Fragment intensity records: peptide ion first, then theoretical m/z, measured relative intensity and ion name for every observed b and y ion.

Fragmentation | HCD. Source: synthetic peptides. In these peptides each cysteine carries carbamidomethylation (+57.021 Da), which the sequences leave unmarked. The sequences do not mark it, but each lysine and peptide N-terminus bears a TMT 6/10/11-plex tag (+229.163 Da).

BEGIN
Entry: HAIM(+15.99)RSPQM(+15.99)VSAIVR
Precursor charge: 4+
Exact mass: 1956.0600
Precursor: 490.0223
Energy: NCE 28
Peak m/z,abundance %,Ion
175.119,8,y1
219.637,2,b2++
273.174,4,y5++
274.187,8,y2
276.179,4,b3++
314.511,2,b6+++
367.229,8,b1
387.271,18,y3
389.548,70,b8+++
396.226,2,y7++
427.747,2,b5++
438.266,12,b2
438.560,92,b9+++
458.309,34,y4
471.263,4,b6++
471.583,8,b10+++
500.594,12,b11+++
545.341,100,y5
583.819,64,b8++
630.348,2,y11++
644.409,24,y6
657.336,42,b9++
703.866,12,y12++
706.871,8,b10++
785.905,2,b12++
791.444,4,y7
END

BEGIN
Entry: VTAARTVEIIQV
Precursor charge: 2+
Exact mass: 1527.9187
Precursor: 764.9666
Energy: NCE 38
Peak m/z,abundance %,Ion
118.086,2,y1
246.145,12,y2
329.239,23,b1
359.229,4,y3
415.258,3,b6++
430.286,6,b2
464.793,2,b7++
501.323,5,b3
529.314,100,b8++
572.361,13,b4
585.856,64,b9++
642.398,56,b10++
706.427,58,b11++
928.578,3,b7
1028.610,3,y9
1057.620,22,b8
1099.647,8,y10
1170.704,18,b9
1200.695,23,y11
1283.788,12,b10
END

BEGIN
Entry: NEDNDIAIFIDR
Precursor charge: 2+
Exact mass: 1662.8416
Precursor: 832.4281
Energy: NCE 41
Peak m/z,abundance %,Ion
175.119,100,y1
290.146,9,y2
344.213,22,b1
403.230,7,y3
473.256,14,b2
550.298,12,y4
588.283,29,b3
663.382,5,y5
702.326,8,b4
734.420,8,y6
817.353,88,b5
847.504,31,y7
930.437,19,b6
962.531,3,y8
1001.474,31,b7
1076.573,12,y9
1114.558,5,b8
1191.600,3,y10
1261.626,1,b9
1320.643,2,y11
END

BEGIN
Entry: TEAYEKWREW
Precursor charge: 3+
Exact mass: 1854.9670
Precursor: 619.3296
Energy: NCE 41
Peak m/z,abundance %,Ion
205.097,16,y1
331.218,26,b1
460.260,87,b2
490.241,24,y3
517.293,21,y5++
531.298,99,b3
590.834,100,b6++
663.346,9,y7++
676.320,20,y4
683.874,24,b7++
694.361,58,b4
698.864,29,y8++
763.385,24,y9++
823.404,59,b5
1033.578,13,y5
1162.621,10,y6
1325.684,11,y7
1396.721,14,y8
END

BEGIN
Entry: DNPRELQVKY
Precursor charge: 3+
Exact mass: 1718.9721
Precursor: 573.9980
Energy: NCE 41
Peak m/z,abundance %,Ion
182.081,11,y1
345.197,60,b1
356.701,9,b4++
421.222,11,b5++
459.240,97,b2
477.764,3,b6++
539.339,100,y2
541.793,29,b7++
556.293,11,b3
591.327,9,b8++
631.377,17,y8++
638.407,51,y3
688.398,51,y9++
766.466,26,y4
879.550,17,y5
954.521,6,b6
1008.593,14,y6
1082.579,9,b7
1181.648,6,b8
END

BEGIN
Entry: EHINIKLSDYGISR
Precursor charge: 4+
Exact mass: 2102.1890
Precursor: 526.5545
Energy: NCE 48
Peak m/z,abundance %,Ion
175.119,23,y1
248.639,17,b2++
262.151,6,y2
305.182,5,b3++
359.213,81,b1
362.203,21,b4++
375.235,2,y3
398.585,2,b6+++
418.745,1,b5++
432.257,13,y4
496.272,100,b2
595.320,34,y5
609.356,6,b3
634.364,4,y9++
690.906,1,y10++
710.347,4,y6
723.399,5,b4
747.927,2,y11++
754.945,1,b9++
797.379,7,y7
836.483,1,b5
910.463,3,y8
END

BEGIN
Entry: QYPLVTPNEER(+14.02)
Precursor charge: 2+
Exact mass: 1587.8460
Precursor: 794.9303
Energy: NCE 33
Peak m/z,abundance %,Ion
189.135,31,y1
318.177,36,y2
358.229,97,b1
447.220,2,y3
521.292,94,b2
534.788,2,y9++
616.320,4,y10++
618.345,4,b3
658.315,15,y5
731.429,21,b4
759.363,22,y6
830.497,32,b5
858.432,8,y7
931.545,30,b6
971.516,8,y8
1068.568,100,y9
1142.641,1,b8
1231.632,40,y10
1271.683,10,b9
1400.726,8,b10
END